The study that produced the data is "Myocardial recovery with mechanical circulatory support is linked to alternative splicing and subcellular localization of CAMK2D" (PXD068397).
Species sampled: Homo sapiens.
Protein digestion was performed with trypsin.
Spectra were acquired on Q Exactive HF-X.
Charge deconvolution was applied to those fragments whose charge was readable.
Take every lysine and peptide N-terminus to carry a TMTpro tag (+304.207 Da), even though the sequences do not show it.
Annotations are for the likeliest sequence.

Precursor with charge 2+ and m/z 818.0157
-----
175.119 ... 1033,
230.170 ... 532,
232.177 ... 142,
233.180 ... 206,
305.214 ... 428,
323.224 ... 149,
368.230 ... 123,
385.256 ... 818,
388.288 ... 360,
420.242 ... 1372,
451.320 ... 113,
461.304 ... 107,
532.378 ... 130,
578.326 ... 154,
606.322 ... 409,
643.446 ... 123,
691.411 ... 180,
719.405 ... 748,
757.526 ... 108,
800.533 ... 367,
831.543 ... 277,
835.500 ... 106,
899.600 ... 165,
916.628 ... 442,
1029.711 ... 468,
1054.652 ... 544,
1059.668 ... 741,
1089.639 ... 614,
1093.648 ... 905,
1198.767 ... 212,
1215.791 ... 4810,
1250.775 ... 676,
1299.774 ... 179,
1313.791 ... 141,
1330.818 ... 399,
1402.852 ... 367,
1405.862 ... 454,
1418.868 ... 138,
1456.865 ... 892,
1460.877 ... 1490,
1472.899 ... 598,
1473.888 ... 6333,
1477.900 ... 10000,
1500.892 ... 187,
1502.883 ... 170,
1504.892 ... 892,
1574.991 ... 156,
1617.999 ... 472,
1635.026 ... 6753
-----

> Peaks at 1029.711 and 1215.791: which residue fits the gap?
The distance between the peaks is 186.080, which fits the residue mass of tryptophan (W), 186.079.

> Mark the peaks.
1635.026	precursor
1215.791	y7
420.242	b1
175.119	y1
385.256	y3
719.405	b3
1250.775	b5
1029.711	y6
916.628	y5
305.214	tag ion
606.322	b2
800.533	y4-NH3
831.543	int WLVK
1198.767	y7-NH3
691.411	a3
899.600	y5-NH3
578.326	a2
368.230	y3-NH3
643.446	int KPI

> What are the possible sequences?
DWLVKPIR 0.99

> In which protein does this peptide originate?
Titin (TTN, Q8WZ42), residues 12233 to 12240.

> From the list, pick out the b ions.
b1, b2, b3 and b5.